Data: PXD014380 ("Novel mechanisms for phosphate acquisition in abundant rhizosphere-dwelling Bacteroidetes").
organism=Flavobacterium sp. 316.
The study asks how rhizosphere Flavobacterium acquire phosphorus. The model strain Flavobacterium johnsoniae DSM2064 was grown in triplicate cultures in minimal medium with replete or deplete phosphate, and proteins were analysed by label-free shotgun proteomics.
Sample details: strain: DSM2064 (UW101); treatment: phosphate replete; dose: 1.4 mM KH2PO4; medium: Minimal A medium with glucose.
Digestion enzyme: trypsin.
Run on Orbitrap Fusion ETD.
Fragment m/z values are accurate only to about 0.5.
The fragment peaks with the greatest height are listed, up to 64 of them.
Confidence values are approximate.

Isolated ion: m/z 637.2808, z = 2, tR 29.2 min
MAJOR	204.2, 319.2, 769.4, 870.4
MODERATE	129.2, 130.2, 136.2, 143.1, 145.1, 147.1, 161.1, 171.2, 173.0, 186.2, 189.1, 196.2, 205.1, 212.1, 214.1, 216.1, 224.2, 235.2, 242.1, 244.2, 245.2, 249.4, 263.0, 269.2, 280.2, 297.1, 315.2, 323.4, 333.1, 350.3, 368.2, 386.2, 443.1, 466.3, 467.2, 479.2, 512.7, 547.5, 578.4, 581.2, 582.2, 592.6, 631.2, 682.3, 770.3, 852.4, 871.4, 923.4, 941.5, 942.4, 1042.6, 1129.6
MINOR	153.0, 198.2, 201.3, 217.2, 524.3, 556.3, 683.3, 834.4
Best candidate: GSTTGTSTDFDGK
Probability: 99%
Other contenders: -
PTMs: none
Theoretical neutral mass: 1272.5470 Da
Share of listed intensity explained: 47%
Backbone bonds with an ion: 9 of 12
From protein: TonB-dependent outer membrane receptor (NU08_1726, A0A444W176)
Measured neutral mass: 1272.547 Da
Identified fragments: 870.4 y8 | 769.4 y7 | 204.2 y2 | 319.2 y3 | 466.3 y4 | 145.1 b2 | 871.4 y8+i | 682.3 y6 | 129.2 y1-H2O | 581.2 y5 | 770.3 y7+i | 467.2 y4+i | 147.1 y1 | 186.2 y2-H2O | 386.2 b5-H2O | 582.2 y5+i | 1129.6 y11 | 852.4 y8-H2O | 683.3 y6+i